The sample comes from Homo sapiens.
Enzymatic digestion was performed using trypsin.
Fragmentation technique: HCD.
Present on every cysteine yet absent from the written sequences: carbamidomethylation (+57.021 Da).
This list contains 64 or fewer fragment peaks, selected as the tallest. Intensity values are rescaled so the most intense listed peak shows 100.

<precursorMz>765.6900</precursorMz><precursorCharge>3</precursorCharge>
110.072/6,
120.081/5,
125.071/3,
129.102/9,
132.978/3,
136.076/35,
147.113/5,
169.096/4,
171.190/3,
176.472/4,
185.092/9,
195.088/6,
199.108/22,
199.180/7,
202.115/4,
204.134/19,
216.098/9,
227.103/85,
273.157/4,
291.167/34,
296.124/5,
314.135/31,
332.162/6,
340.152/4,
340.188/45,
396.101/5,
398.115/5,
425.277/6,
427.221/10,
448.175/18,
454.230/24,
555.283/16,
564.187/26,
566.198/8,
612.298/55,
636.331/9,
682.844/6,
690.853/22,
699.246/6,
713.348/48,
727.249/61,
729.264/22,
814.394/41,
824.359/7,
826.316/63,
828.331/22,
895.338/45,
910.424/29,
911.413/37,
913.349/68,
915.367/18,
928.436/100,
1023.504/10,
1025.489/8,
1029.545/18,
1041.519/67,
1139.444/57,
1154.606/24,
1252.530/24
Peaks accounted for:
y9 928.44
internal PE 227.10
y10 1041.52
y6 612.30
y7 713.35
internal PEI 340.19
y8 814.39
y9-NH3 911.41
imm. Y 136.08
y3 291.17
internal SPE 314.14
y9-H2O 910.42
y4 454.23
y11 1154.61
y13++ 690.85
internal PE-CO 199.11
y2 204.13
b8 915.37
y5 555.28
internal SPEI 427.22
y10-H2O 1023.50
internal SP 185.09
internal NT 216.10
y1-H2O 129.10
internal PAY 332.16
imm. H 110.07
internal SPE-H2O 296.12
y1 147.11
y3-H2O 273.16
internal PA 169.10
Call: [Carbamyl]-HGCPAYVSPEILNTTGTYSGK - highly likely
Mods: carbamylation on the N-terminus
Monoisotopic mass: 2294.0637 Da
Mass error: -6.8 ppm
Intensity explained: 61%
Backbone bonds with an ion: 12 of 20
Protein: Tribbles homolog 1 (TRIB1, Q96RU8)
Order taken from the database: H1-S8, P9-E10